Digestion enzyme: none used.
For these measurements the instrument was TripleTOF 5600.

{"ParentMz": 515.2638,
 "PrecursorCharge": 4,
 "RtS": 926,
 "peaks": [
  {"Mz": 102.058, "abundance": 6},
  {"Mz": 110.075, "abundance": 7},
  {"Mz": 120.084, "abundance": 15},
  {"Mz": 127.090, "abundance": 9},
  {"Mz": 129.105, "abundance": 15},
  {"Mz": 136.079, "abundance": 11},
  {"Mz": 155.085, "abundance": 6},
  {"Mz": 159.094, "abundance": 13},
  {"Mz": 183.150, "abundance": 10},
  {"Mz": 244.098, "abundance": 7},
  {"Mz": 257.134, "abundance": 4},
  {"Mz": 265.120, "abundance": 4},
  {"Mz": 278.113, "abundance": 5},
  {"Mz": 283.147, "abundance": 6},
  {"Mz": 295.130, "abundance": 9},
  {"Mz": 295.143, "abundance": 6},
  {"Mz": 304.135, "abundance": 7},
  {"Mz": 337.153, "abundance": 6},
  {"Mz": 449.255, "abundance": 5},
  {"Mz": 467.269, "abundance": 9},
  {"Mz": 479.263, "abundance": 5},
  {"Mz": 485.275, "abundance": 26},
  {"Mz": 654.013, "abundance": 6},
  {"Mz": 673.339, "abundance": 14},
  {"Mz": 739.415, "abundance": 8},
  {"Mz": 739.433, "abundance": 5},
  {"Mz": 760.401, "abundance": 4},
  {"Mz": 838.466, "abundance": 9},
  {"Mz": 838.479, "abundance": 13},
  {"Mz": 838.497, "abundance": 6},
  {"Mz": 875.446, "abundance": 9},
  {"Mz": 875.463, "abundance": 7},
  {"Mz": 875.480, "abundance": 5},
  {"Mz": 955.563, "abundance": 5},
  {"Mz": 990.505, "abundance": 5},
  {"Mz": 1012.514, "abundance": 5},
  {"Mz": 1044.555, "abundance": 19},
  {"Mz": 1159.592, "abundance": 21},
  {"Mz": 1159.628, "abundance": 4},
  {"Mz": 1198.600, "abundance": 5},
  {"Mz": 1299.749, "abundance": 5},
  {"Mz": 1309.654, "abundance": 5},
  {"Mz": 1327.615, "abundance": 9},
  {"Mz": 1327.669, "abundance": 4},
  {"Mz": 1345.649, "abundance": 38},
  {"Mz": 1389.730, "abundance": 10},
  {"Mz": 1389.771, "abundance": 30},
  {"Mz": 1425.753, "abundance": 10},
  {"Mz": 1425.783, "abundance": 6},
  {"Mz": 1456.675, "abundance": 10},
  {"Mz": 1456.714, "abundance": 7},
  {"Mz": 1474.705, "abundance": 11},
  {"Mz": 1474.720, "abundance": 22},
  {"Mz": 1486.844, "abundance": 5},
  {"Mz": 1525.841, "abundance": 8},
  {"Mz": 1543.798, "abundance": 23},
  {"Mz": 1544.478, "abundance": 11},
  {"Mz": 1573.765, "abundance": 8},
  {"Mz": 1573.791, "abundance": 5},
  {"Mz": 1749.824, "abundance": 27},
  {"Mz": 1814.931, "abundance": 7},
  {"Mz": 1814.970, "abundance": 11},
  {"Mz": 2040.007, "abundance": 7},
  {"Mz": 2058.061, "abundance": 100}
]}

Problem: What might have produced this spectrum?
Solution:
* DQKIVEWDSRKSKYFE	confident

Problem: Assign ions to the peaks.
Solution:
2058.061: parent
1345.649: y10
485.275: b4
1159.592: y9
1044.555: y8
673.339: y5
159.094: immonium W
1474.705: y11
1456.675: y11-18
295.130: y2
467.269: b4-18
1573.765: y12
1814.931: y14
244.098: b2
337.153: y5(2+)
102.058: immonium E
479.263: y7(2+)
1327.669: y10-18

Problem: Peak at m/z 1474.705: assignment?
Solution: Peak m/z 1474.705 -> y11: the last 11 residues (EWDSRKSKYFE), charge 1+.